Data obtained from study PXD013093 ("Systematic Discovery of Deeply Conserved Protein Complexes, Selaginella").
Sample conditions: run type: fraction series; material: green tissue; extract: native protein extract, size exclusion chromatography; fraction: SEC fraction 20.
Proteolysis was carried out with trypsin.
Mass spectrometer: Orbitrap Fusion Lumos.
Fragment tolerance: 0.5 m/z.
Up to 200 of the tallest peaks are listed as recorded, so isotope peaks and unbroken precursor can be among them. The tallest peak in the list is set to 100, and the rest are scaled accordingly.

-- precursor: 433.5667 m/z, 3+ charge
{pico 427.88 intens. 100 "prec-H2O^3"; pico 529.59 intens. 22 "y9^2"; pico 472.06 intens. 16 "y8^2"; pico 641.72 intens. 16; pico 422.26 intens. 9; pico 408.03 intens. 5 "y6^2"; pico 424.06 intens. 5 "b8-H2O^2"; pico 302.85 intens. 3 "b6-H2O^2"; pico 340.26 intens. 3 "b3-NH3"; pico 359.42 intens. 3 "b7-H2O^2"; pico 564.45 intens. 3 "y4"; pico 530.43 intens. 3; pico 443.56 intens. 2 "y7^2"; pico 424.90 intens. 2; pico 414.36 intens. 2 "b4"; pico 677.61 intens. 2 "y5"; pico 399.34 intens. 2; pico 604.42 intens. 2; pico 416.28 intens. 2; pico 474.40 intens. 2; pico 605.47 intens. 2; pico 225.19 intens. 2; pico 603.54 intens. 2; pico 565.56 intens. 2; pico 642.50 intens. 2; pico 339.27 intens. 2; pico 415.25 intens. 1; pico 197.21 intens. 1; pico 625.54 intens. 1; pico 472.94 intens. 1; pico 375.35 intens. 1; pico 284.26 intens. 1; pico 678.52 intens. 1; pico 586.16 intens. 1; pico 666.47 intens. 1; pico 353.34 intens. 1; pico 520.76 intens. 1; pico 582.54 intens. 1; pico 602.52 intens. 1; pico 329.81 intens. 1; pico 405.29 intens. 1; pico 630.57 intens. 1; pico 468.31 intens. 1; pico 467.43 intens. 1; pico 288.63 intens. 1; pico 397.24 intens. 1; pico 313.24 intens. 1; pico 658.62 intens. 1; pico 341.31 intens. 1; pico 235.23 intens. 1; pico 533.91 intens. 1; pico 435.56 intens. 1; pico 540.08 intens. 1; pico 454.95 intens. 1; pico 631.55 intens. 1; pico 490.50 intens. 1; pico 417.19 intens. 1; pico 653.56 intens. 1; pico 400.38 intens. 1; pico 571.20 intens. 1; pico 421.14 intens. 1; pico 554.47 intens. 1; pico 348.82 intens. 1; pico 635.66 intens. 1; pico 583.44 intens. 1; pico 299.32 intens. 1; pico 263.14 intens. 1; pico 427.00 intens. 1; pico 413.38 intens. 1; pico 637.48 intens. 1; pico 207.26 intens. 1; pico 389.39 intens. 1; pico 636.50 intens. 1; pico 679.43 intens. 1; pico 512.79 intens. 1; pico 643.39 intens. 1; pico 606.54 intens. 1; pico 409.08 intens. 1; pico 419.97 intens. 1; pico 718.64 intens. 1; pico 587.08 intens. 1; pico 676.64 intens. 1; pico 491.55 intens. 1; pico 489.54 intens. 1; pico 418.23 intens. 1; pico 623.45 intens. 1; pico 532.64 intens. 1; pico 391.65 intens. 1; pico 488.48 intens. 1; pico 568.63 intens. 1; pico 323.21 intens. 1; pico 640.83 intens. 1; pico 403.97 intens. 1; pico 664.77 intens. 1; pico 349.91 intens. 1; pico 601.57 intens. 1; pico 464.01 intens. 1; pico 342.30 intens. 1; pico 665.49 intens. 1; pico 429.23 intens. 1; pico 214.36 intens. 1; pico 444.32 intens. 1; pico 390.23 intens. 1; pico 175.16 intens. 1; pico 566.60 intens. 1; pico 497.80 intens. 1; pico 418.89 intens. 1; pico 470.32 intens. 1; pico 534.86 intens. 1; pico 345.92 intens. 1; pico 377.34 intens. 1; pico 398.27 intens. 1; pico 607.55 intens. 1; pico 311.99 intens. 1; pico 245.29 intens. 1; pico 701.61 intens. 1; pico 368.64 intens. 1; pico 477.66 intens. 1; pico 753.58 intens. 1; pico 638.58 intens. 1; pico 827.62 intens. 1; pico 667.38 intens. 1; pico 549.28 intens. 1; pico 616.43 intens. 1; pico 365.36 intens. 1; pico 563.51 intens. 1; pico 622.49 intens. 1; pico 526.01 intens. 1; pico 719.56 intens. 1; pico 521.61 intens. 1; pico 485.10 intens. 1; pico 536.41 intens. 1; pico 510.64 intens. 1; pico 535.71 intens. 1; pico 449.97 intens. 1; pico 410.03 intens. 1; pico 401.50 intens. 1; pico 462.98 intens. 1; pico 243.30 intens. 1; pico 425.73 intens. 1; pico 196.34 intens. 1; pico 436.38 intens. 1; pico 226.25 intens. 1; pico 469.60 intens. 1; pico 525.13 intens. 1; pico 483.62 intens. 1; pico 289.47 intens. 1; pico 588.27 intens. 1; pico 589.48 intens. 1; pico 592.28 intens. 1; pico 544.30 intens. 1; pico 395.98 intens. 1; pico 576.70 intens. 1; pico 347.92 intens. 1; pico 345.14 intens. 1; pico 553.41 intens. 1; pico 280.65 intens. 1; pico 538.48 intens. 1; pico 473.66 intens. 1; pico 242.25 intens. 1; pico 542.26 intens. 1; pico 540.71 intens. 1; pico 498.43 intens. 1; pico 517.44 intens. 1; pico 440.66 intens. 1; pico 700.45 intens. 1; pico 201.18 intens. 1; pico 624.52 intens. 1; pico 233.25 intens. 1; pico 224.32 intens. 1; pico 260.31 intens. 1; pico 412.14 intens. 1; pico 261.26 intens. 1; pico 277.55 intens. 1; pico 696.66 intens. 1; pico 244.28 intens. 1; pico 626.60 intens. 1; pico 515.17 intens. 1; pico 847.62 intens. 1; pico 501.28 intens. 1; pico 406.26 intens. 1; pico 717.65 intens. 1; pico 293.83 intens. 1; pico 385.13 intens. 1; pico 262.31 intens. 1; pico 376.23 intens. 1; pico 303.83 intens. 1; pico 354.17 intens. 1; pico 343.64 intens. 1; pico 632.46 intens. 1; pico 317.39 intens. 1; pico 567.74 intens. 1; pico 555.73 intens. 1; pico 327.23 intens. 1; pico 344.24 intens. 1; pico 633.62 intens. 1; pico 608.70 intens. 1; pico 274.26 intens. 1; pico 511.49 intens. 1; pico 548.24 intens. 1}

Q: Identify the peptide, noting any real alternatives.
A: QLDGAHIEFLR (99%)

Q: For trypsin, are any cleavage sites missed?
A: Zero missed sites.